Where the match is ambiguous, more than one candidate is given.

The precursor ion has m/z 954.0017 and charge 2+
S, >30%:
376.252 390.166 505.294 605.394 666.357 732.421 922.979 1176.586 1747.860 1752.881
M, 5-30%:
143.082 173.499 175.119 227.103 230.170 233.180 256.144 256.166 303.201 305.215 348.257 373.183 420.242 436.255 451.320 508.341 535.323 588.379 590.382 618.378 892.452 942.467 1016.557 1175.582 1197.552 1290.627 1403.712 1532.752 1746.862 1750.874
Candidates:
- [TMTpro]-AELNPWPEYINTR [99%]
Modifications: a TMTpro tag on the N-terminus; Chemical formula: C81[13C]7H132N20[15N]2O25; Monoisotopic mass: 1905.9910 Da; Error: -1.1 ppm; Matched intensity: 39%; Observed mass: 1905.989 Da; Residues whose order the peaks leave open: P5-W6, P7-E8, Y9-T12
Explained peaks: y1 175.119, whole tag 305.215, a1 348.257, y3-NH3 373.183, b1 376.252, int. PEY 390.166, b2 505.294, a3 590.382, b3 618.378, y5 666.357, b4 732.421, y7 892.452, y9 1175.582

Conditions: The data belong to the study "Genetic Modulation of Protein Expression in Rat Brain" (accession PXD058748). Source species: Rattus norvegicus. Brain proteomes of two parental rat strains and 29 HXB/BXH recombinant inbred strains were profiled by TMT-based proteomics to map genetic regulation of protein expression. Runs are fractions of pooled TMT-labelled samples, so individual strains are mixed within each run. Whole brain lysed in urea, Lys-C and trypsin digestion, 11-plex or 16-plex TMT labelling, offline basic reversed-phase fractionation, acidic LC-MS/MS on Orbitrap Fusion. Sample details: material: whole brain. Cleaved with trypsin. The instrument in this experiment was Orbitrap Fusion; ions were fragmented by HCD.